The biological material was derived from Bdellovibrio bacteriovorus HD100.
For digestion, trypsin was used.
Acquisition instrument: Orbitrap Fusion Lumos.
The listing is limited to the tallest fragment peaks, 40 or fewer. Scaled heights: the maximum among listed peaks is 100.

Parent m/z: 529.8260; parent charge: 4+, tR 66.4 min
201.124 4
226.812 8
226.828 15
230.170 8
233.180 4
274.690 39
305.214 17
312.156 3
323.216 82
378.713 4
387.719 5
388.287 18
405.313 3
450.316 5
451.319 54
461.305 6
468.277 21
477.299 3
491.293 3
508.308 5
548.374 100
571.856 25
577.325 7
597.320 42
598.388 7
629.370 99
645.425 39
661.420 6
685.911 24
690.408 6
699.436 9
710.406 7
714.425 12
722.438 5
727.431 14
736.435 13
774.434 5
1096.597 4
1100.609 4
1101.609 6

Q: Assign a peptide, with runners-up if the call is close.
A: (tmtpro)-YEIK(tmtpro)DLTPPK(tmtpro)
Confidence in the match: near certain

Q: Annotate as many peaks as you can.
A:
274.690	y2 2+
305.214	tag ion
323.216	y3 2+
451.319	y1
468.277	b1
548.374	y2
571.856	b4 2+
597.320	b2
629.370	b5 2+
645.425	y3
661.420	internal-IK(tmtpro)D
685.911	b6 2+
710.406	b3
727.431	b7-H2O 2+
736.435	b7 2+

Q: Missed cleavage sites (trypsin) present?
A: 1, on the C-terminal side of K4.

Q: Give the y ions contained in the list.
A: y1, y2 and y3.

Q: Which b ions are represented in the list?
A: b1, b2, b3, b4, b5, b6 and b7.